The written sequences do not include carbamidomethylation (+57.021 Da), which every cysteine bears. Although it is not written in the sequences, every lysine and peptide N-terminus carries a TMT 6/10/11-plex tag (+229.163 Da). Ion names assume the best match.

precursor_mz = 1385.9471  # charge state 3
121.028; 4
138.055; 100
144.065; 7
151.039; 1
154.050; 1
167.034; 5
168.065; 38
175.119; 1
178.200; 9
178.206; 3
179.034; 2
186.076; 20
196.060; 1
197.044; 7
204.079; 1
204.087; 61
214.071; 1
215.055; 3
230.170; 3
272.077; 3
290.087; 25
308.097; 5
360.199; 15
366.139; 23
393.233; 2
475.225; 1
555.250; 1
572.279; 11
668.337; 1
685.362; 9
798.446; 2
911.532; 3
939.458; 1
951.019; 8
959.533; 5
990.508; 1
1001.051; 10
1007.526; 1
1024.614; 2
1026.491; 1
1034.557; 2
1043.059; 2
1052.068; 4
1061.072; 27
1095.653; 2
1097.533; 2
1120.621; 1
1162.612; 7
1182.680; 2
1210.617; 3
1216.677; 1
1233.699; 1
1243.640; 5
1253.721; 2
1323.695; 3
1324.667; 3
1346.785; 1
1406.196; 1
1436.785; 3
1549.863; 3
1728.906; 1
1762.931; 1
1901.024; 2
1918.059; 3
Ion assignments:
* 175.119 = y(1) +R
* 360.199 = y(3) +QG
* 475.225 = y(4) +D
* 572.279 = y(5) +P
* 685.362 = y(6) +L
* 798.446 = y(7) +I
* 911.532 = y(8) +L
* 1024.614 = y(9) +L
* 1095.653 = y(10) +A
* 1182.680 = y(11) +S
* 1253.721 = y(12) +A
* 393.233 = b(1) +Y
* 1007.526 = b(8)
* 1120.621 = b(9) +L
* 1233.699 = b(10) +I
* 1346.785 = b(11) +L
* 555.250 = y(5)-17
* 668.337 = y(6)-17
* 990.508 = b(8)-17
* 1216.677 = b(10)-17
* 138.055 = HexNAc fragment
* 144.065 = HexNAc fragment
* 168.065 = HexNAc-2H2O
* 186.076 = HexNAc-H2O
* 204.087 = HexNAc
* 290.087 = NeuGc-H2O
* 308.097 = NeuGc
* 366.139 = HexHexNAc
* 959.533 = Y0(2+)
* 1061.072 = Y1(2+)
* 1162.612 = Y2(2+)
* 1243.640 = Y3(2+)
* 1324.667 = Y4(2+)
* 1918.059 = Y0
* 230.170 = intact tag
Proposed sequence: YTGN[Glycan:HexNAc4Hex5NeuGc2]ASALLILPDQGR as its M+1 isotope (prob. 90%)
PTMs: an N-glycan of composition HexNAc4Hex5NeuGc2 on N4
Theoretical neutral mass: 4153.8145 Da
Intensity explained: 81%
Bonds covered: 12 of 15
From protein: Serine protease inhibitor A3K (Serpina3k, P07759)
Residues: 267-282
Neutral mass: 4154.819 Da (M+1 peak)
Residues the ladder does not order: T2-N4, Q14-G15

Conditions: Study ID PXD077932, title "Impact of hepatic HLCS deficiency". Organism of origin: Mus musculus. Sample conditions: run type: fraction series; material: liver; genotype: Hlcs floxed; time: 24 h fasted; tmt mix: eGFP-injected control and iCre-injected Hlcs liver knockout; fraction: 1. Peptides were produced with trypsin as the protease. Tandem mass spectra were obtained on Orbitrap Fusion Lumos by means of HCD fragmentation.